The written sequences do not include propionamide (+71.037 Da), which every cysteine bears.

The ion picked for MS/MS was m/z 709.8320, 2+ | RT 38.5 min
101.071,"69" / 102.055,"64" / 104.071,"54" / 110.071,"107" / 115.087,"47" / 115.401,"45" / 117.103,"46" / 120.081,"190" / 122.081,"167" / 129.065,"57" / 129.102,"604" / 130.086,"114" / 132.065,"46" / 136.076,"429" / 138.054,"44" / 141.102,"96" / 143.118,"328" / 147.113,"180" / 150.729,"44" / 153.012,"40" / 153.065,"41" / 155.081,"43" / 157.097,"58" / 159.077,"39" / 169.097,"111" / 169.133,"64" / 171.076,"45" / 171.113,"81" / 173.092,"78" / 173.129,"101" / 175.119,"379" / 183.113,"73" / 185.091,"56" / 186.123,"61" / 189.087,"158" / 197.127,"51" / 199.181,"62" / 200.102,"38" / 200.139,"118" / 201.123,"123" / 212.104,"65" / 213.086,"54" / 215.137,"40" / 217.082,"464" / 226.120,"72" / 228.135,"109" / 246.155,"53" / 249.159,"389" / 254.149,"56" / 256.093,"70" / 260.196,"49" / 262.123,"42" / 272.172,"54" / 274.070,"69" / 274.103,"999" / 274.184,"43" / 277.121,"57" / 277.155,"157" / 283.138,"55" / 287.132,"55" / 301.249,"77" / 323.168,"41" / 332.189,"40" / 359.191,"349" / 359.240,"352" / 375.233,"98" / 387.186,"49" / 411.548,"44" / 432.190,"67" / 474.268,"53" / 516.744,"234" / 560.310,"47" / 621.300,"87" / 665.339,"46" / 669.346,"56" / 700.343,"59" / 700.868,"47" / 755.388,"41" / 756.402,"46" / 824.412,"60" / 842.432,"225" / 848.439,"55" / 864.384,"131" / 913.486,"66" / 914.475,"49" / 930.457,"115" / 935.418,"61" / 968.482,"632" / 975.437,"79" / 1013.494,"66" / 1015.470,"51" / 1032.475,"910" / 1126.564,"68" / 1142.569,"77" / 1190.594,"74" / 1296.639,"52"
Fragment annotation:
- 175.119: y1
- 359.240: y3
- 474.268: y4
- 621.300: y5
- 864.384: y7
- 935.418: y8
- 1032.475: y9
- 516.744: y9++
- 217.082: b2
- 274.103: b3
- 387.186: b4
- 968.482: y9-CH4SO
- 256.093: b3-H2O
- 189.087: a2
- 359.191: a4
- 283.138: PAN internal
- 102.055: imm(E)
Best match: SEGIPANEM(+15.99)N(+0.98)ALR [almost certain, 99%]
Modifications: oxidation on M9 and deamidation on N10
Elemental formula: C57H95N17O23S
Calculated monoisotopic mass: 1417.6507 Da
Error: -0.9 ppm
Share of listed intensity explained: 42%
Backbone bonds with an ion: 9 of 12
Measured neutral mass: 1417.649 Da
Residues whose order the peaks leave open: S1-E2, N7-E8, A11-L12

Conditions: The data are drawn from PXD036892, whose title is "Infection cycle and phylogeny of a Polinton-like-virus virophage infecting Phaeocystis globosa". Sample conditions: method: Q Exactive HF. The protein sample was treated with trypsin for digestion. Which fragmentation method? HCD.